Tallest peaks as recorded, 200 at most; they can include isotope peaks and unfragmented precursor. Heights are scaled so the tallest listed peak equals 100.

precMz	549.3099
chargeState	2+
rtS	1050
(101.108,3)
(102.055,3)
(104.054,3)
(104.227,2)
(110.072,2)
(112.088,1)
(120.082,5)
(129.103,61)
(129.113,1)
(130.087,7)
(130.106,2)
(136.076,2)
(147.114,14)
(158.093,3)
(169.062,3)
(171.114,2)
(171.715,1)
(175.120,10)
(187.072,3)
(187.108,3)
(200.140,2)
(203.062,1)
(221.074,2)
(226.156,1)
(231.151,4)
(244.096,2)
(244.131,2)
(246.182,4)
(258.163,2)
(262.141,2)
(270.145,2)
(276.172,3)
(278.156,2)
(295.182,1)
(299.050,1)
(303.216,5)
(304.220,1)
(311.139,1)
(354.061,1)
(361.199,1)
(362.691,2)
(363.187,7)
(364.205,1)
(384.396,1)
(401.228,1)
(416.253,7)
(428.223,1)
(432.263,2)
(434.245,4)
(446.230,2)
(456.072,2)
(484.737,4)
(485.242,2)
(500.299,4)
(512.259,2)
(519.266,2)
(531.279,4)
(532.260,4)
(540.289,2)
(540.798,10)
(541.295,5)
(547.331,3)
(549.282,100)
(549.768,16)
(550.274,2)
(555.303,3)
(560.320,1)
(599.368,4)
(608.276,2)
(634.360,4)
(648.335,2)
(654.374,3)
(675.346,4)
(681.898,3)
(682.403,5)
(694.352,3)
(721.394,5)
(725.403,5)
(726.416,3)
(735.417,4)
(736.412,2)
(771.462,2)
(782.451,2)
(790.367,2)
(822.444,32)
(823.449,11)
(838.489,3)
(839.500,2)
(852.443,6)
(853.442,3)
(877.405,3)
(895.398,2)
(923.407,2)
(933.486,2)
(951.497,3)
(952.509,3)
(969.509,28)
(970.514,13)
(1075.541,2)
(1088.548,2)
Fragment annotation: y1 (147.114), y2 (246.182), y4 (434.245), y5 (547.331), y6 (634.360), y7 (735.417), y8 (822.444), y9 (969.509), b2 (276.172), b7 (721.394), b7++ (361.199), b9 (951.497), y1-H2O (129.103), y1-NH3 (130.087), b2-H2O (258.163), b9-H2O (933.486), a1 (101.108), prec-NH3++ (540.798), imm(M) (104.054), imm(F) (120.082), y1-H2O M+1 (130.106), prec-NH3++ M+1 (541.295), y8 M+1 (823.449), b9 M+1 (952.509), y9 M+1 (970.514)
Shortlist:
  KFSTSLGMVK | 0.99
Molecular formula: C49H84N12O14S; Precursor error: +9.3 ppm; Intensity explained: 43%; Bonds covered: 9 of 9; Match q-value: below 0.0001; Protein: PSP1 C-terminal domain-containing protein (C3Y92_16450, A0A4P6HPN9); Measured neutral mass: 1096.605 Da
Further peaks fit a co-eluting peptide: EGGETGVAKPTAAAILAVHDKR, 4+, precursor 548.55. Ions: y1 (175.120), b2 (187.072), b3 (244.096), y2 (303.216), y4 (555.303), y5 (654.374), y7 (838.489)

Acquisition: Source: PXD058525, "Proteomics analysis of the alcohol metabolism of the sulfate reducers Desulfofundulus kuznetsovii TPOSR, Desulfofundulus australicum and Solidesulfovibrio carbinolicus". Sample details: material: cells; genotype: wild type; treatment: electron donor: ethanol; dose: 20 mM; medium: sulfate basal medium with cobalt and vitamin B12; time: mid-exponential phase. The digesting enzyme was trypsin. Spectra from Orbitrap Exploris 480, fragmentation method HCD.